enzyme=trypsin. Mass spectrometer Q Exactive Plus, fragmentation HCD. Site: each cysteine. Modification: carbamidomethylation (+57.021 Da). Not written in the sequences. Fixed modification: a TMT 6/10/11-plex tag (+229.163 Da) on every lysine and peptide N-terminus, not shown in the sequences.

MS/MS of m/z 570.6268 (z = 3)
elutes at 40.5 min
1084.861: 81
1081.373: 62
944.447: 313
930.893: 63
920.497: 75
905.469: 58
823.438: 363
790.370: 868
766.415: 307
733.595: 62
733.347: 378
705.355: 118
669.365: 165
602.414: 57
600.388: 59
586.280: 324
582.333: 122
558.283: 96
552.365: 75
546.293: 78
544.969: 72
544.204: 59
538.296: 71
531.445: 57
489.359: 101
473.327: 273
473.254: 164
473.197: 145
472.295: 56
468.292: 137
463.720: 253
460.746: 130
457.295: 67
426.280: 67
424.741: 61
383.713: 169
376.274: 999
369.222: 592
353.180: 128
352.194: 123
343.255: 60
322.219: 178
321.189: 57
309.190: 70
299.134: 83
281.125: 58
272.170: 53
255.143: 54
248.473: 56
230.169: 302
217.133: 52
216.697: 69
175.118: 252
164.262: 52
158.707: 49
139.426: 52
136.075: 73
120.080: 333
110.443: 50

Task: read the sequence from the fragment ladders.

Precursor: m/z 570.6268; charge: 3+; neutral mass: 1708.859 Da.

The y ladder begins at 19.018 (water plus a proton) and is read from the C-terminus:
y1 175.118: +156.100 = R
y2 272.170: +97.052 = P
y3 369.222: +97.052 = P
y4 468.292: +99.070 = V
y5 582.333: +114.041 = N
y6 669.365: +87.032 = S
y7 766.415: +97.050 = P
y8 823.438: +57.023 = G
y9 920.497: +97.059 = P
Subtracting the last y ion from MH+: 789.37 = a gap of unknown composition

b ions: N-terminus first, starting mass one proton (1.007):
b1 473.197: +472.190 = Y(+79.97) with the terminal +229.16
b2 586.280: +113.083 = L/I
b3 733.347: +147.067 = F
b4 790.370: +57.023 = G
b6 944.447: +154.077 = a gap that may be G + P (this step gives no order)

The peptide Y[Phospho]LFGPGPSNVPPR is the match, with a theoretical mass of 1708.854 Da. The masses do not tell L from I, so that choice is not read from the ladders.

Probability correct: 99%
Matched peaks: b4 (790.37) | y3 (369.22) | b3 (733.35) | y8 (823.44) | Imm-F (120.08) | b2 (586.28) | b6 (944.45) | y7 (766.42) | cleaved tag (230.17) | y1 (175.12) | y7^2 (383.71) | y6 (669.37) | b1 (473.20) | y4 (468.29) | y9^2 (460.75) | y3-17 (352.19) | y5 (582.33) | a3 (705.36) | a2 (558.28) | int PSN (299.13) | y9 (920.50) | Imm-Y (136.08) | int PSN-18 (281.13) | y2-17 (255.14) | y2 (272.17)